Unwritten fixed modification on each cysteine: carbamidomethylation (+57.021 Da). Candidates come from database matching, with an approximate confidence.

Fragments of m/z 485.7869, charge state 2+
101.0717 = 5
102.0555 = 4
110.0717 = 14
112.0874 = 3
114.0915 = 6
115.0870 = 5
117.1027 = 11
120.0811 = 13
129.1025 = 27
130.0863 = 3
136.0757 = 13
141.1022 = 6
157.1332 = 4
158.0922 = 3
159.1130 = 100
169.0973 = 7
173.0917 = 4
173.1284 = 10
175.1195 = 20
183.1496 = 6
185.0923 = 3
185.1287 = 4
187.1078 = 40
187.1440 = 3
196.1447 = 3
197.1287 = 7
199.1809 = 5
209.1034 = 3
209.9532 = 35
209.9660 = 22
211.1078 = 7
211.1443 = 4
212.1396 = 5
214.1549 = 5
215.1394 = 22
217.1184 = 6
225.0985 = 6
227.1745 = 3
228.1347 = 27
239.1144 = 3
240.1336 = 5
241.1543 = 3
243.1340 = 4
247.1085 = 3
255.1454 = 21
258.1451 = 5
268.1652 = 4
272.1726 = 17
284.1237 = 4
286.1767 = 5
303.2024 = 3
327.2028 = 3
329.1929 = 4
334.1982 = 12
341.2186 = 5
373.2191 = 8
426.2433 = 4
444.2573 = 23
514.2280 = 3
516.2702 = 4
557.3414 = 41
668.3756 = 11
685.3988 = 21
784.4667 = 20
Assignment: SVVQLATPR (confident)
Chemical formula: C42H75N13O13
Calculated mass: 969.5607 Da
Matched intensity: 58%
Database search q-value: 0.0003
Precursor neutral mass: 969.559 Da
Order taken from the database: S1-V2
Ions assigned: {"immonium Q": 101.0717, "immonium R-NH3": 112.0874, "internal-LA-CO": 157.1332, "y1-NH3": 158.0922, "a2": 159.1130, "b2-H2O": 169.0973, "internal-AT": 173.0917, "y1": 175.1195, "internal-LA": 185.1287, "b2": 187.1078, "internal-VQ": 228.1347, "y2-NH3": 255.1454, "b3-H2O": 268.1652, "y2": 272.1726, "b3": 286.1767, "internal-VVQ": 327.2028, "y6-H2O++": 334.1982, "internal-VQL": 341.2186, "y3": 373.2191, "y4-H2O": 426.2433, "y4": 444.2573, "y5": 557.3414, "y6-NH3": 668.3756, "y6": 685.3988, "y7": 784.4667}

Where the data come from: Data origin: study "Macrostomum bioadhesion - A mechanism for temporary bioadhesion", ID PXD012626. organism=Macrostomum lignano. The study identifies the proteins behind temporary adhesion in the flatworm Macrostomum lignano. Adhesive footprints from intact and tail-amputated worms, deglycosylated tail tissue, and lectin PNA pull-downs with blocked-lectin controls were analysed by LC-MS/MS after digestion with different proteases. Footprint, tail tissue or PNA pull-down proteins reduced (DTT), alkylated (iodoacetamide), digested with trypsin, chymotrypsin, V8, LysC or LysN, ZipTip C18 cleanup; nano-HPLC C18 column coupled to Q Exactive. Conditions of this sample: strain: DV1. Protein cleavage by trypsin. Setup: Q Exactive, HCD.